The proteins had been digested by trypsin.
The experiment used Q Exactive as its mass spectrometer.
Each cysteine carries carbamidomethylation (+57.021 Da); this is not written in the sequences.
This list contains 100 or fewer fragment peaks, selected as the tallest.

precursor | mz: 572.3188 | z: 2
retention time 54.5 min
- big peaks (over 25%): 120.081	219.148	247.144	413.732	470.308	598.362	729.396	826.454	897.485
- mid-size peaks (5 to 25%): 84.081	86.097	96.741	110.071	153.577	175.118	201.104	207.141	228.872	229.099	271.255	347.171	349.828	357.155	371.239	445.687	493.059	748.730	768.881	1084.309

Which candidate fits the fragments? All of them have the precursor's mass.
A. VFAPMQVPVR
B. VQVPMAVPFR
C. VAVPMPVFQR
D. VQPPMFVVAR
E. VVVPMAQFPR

A. Matched fragment ions of the b and y series: 9 for A, 1 for B, 1 for C, 1 for D and 1 for E.

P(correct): 0.99
Marked peaks:
mz,ion
120.081,immonium F
175.118,y1+
201.104,PM-CO internal
219.148,a2+
229.099,PM internal
247.144,b2+
357.155,PMQ internal
371.239,y3+
413.732,y7++
470.308,y4+
598.362,y5+
729.396,y6+
826.454,y7+
897.485,y8+